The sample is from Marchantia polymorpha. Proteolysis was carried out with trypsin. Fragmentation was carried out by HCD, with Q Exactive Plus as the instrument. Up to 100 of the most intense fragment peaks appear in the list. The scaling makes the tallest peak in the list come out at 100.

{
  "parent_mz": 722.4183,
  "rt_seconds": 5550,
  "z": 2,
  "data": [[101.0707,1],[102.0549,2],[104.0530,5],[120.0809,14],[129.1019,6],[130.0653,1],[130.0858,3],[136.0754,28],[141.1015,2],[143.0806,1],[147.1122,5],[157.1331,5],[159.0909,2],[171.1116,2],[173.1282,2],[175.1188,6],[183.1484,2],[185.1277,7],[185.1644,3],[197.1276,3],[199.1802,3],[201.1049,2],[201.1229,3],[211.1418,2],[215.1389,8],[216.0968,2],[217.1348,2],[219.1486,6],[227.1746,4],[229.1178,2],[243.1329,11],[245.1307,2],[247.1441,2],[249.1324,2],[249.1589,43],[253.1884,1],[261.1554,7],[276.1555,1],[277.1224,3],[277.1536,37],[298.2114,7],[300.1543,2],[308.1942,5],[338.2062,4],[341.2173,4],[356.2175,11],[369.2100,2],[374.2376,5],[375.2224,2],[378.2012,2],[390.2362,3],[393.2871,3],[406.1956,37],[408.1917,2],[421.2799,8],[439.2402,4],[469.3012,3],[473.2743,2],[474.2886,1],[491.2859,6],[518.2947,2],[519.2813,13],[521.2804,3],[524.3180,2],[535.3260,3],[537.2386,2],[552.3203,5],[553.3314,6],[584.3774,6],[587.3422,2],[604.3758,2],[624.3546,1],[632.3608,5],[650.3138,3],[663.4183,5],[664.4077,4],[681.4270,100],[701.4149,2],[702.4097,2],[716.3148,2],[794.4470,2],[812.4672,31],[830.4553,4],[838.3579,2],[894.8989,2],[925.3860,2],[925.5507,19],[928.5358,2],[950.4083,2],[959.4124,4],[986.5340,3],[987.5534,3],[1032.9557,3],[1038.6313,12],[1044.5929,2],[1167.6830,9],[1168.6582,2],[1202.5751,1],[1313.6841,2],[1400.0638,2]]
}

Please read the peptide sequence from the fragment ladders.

From precursor m/z 722.4183 and charge 2+, the neutral mass comes to 1442.822 Da.

y ladder, starting at 19.018 for water plus a proton, read from the C-terminus:
y1 147.1122: +128.0944 = K
y2 261.1554: +114.0432 = N
y3 374.2376: +113.0822 = L/I
y5 584.3774: +210.1398 = a gap (could be L/I + P, in either order)
y6 681.4270: +97.0496 = P
y7 812.4672: +131.0402 = M
y8 925.5507: +113.0835 = L/I
y9 1038.6313: +113.0806 = L/I
y10 1167.6830: +129.0517 = E
How far from the last y ion to MH+? 276.15 = a gap (could be L/I + Y, in either order)

Reading the b ions from the N-terminus, with a proton (1.007) as the start:
b2 277.1536: +276.1463 = a gap (could be L/I + Y, in either order)
b3 406.1956: +129.0420 = E
b4 519.2813: +113.0857 = L/I
b5 632.3608: +113.0795 = L/I

These singly charged ions give only part of the sequence: <276.1463>ELLMP<210.1398>LNK. Any L could be I.

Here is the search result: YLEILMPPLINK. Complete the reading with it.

The gap of 276.1463 is YL, calculated 276.147.
The gap of 210.1398 is PL, calculated 210.137.
Total: 1442.821 Da calculated, 1442.822 Da from the precursor.

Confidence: near certain
Assignments: 102.0549 is E immonium; 104.0530 is M immonium; 129.1019 is y1-H2O+; 130.0858 is y1-NH3+; 136.0754 is Y immonium; 147.1122 is y1+; 183.1484 is internal-PL-CO; 199.1802 is internal-IL-CO; 211.1418 is internal-PL; 215.1389 is internal-LE-CO; 217.1348 is internal-LM-CO; 227.1746 is internal-IL; 243.1329 is internal-LE; 245.1307 is internal-LM; 249.1589 is a2+; 261.1554 is y2+; 277.1536 is b2+; 308.1942 is internal-PPL; 338.2062 is internal-LEI-H2O; 341.2173 is y6++; 356.2175 is internal-LEI; 374.2376 is y3+; 378.2012 is a3+; 406.1956 is b3+; 421.2799 is internal-PPLI; 469.3012 is internal-LEIL; 491.2859 is a4+; 519.2813 is b4+; 535.3260 is internal-PPLIN; 584.3774 is y5+; 632.3608 is b5+; 664.4077 is y6-NH3+; 681.4270 is y6+; 812.4672 is y7+; 925.5507 is y8+; 1038.6313 is y9+; 1167.6830 is y10+